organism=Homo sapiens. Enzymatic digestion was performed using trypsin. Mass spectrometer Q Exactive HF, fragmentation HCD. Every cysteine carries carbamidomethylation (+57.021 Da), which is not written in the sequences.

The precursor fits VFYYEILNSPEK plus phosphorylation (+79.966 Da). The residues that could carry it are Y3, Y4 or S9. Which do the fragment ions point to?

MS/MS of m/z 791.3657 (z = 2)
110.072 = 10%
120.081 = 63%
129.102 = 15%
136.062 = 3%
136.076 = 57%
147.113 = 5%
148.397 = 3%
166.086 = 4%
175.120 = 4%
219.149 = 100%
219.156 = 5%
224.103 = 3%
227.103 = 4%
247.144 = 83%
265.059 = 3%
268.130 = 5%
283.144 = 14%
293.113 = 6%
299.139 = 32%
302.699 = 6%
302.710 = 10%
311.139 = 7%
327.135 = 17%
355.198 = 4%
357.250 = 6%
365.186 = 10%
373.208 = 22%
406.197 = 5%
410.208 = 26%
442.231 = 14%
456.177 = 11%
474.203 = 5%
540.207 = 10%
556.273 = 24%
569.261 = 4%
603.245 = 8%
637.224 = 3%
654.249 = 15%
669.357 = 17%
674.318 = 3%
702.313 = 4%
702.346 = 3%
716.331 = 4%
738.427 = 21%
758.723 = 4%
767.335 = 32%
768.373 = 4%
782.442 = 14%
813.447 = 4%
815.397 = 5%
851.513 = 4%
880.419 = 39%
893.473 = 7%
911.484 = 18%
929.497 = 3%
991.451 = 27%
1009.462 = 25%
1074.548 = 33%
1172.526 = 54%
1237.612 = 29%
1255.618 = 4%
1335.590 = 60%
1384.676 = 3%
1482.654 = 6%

With the modification at S9, the peptide reads VFYYEILNS(+79.97)PEK. Fits S9, not Y4: y6 at 767.335, y7 at 880.419 and y8 at 1009.462. Putting the modification on S9 matches y6 at 767.335, y7 at 880.419 and y9 at 1172.526; putting it on Y3 does not.

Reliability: 0.99
Marked peaks: {"120.081": "imm(F)", "129.102": "y1-H2O", "136.076": "imm(Y)", "147.113": "y1", "219.149": "a2", "227.103": "internal PE", "247.144": "b2", "265.059": "internal S(+79.97)P", "283.144": "internal FY-CO", "293.113": "internal YE", "299.139": "internal YY-CO", "311.139": "internal FY", "327.135": "internal YY", "355.198": "y3-H2O", "373.208": "y3", "406.197": "internal YEI", "410.208": "b3", "442.231": "y4-H3PO4", "456.177": "internal YYE", "474.203": "internal FYY", "540.207": "y4", "556.273": "y5-H3PO4", "569.261": "internal YYEI", "603.245": "internal FYYE", "637.224": "y5-NH3", "654.249": "y5", "669.357": "y6-H3PO4", "674.318": "a5", "702.313": "b5", "767.335": "y6", "782.442": "y7-H3PO4", "815.397": "b6", "880.419": "y7", "911.484": "y8-H3PO4", "991.451": "y8-H2O", "1009.462": "y8", "1074.548": "y9-H3PO4", "1172.526": "y9", "1237.612": "y10-H3PO4", "1335.590": "y10", "1384.676": "y11-H3PO4", "1482.654": "y11"}